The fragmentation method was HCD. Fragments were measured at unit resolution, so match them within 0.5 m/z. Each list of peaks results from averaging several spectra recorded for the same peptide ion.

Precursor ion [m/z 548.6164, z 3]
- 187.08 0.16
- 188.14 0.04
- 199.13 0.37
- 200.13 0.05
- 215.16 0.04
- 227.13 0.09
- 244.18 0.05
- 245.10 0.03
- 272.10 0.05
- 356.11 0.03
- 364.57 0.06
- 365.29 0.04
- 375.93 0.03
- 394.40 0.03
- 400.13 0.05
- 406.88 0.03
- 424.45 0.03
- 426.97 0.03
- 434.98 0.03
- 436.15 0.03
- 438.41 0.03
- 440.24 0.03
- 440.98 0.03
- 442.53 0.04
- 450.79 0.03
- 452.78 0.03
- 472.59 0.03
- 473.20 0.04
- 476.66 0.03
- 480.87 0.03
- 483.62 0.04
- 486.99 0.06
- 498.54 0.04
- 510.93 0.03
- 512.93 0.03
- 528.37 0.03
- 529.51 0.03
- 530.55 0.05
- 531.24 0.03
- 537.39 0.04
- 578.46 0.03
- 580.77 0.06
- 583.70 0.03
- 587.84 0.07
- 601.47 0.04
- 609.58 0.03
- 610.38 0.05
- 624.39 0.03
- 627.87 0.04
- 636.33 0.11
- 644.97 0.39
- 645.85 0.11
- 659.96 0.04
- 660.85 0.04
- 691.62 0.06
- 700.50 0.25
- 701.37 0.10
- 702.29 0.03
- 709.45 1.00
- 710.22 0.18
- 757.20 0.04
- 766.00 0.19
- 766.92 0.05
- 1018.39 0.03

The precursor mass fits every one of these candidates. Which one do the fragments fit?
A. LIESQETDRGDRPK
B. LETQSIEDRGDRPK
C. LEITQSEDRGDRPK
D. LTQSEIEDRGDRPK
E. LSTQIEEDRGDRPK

The answer is A. Count the b and y ions that match: 12 for A, 8 for B, 10 for C, 7 for D and 6 for E.

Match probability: 99%
What each peak is:
mz,ion
709.45,y12^2
644.97,y11^2
199.13,a2
700.50,b6 or y12-H2O^2
766.00,y13^2
227.13,b2
400.13,y3
244.18,y2
601.47,y10^2
356.11,b3